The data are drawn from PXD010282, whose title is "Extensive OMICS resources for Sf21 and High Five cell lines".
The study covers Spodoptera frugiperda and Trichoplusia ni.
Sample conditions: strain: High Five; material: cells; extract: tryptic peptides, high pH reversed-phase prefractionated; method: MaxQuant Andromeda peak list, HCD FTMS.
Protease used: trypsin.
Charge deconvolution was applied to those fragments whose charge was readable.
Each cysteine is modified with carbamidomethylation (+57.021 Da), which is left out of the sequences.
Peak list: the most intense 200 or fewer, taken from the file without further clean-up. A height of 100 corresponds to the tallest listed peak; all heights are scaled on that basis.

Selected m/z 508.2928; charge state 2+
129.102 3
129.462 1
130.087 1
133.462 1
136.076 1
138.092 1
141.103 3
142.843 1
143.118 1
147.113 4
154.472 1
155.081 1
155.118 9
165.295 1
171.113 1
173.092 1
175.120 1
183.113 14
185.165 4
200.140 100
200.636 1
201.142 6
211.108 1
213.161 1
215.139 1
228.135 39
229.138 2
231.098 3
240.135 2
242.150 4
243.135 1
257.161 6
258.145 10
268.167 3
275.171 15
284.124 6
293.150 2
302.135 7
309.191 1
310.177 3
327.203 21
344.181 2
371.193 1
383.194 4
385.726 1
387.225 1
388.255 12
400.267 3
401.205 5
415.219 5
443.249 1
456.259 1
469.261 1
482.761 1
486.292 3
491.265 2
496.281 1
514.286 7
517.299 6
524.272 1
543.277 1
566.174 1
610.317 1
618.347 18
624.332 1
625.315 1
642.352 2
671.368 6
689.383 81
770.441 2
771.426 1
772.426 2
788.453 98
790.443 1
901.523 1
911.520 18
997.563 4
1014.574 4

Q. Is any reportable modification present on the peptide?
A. No.

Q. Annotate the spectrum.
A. 129.102: y1-H2O; 130.087: y1-NH3; 143.118: internal VA-CO; 147.113: y1; 155.081: internal AT-H2O; 171.113: internal VA; 173.092: internal AT; 185.165: internal LV-CO; 200.140: a2; 201.142: a2 iso1; 211.108: b2-NH3; 213.161: internal LV; 215.139: internal EI-CO; 228.135: b2; 229.138: b2 iso1; 231.098: internal TE; 242.150: internal IQ; 243.135: internal EI; 257.161: y2-H2O; 258.145: y2-NH3; 275.171: y2; 284.124: internal ATE-H2O; 302.135: internal ATE; 309.191: b3-H2O; 310.177: b3-NH3; 327.203: b3; 344.181: internal TEI; 371.193: internal EIQ; 385.726: y7-H2O++; 388.255: y3; 401.205: internal VATE; 415.219: internal ATEI; 517.299: y4; 610.317: b6-H2O; 618.347: y5; 671.368: y6-H2O; 689.383: y6; 770.441: y7-H2O; 771.426: y7-NH3; 788.453: y7

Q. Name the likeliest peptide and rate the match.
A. NLVATEIQK, near certain

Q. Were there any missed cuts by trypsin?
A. None were missed.

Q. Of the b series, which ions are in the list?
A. b2 and b3.

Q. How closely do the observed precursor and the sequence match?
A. Since the calculated m/z is 508.2928, the error works out to +0.1 ppm.